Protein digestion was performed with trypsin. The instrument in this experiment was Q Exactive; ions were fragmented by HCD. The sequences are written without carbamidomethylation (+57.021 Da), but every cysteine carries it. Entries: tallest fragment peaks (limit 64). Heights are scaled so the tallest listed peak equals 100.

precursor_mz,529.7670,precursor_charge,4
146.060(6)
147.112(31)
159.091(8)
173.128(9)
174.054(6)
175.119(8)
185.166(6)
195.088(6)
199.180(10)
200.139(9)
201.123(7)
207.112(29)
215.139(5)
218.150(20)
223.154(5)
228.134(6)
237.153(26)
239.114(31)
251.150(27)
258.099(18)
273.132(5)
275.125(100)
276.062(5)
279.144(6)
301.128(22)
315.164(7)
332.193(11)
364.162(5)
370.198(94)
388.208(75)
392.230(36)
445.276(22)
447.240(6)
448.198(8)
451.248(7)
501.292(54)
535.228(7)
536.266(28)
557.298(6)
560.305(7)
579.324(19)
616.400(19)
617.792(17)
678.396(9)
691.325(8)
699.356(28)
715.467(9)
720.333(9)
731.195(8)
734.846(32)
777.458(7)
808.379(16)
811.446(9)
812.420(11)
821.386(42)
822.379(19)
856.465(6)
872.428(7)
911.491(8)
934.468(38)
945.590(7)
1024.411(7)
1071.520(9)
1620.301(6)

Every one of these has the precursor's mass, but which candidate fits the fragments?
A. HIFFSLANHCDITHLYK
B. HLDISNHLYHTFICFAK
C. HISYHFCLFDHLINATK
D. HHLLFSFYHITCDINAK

D - HHLLFSFYHITCDINAK. b and y ions matched to peaks: 3 for A, 4 for B, 3 for C and 18 for D.

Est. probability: 99%
Fragment matches: y1 +K (147.112); y2 +A (218.150); y3 +N (332.193); y4 +I (445.276); y5 +D (560.305); y6 +C (720.333); y7 +T (821.386); y8 +I (934.468); y9 +H (1071.520); y9(2+) (536.266); y10(2+) +Y (617.792); y11(2+) +F (691.325); y12(2+) +S (734.846); y13(2+) +F (808.379); b2 +HH (275.125); b3 +L (388.208); b4 +L (501.292); b4(2+) (251.150); y2-H2O (200.139); y2-NH3 (201.123); y3-NH3 (315.164); b3-H2O (370.198); IT internal (215.139); IN internal (228.134); YH-CO internal (273.132); CD internal (276.062); YH internal (301.128); FYH internal (448.198); SFYH internal (535.228)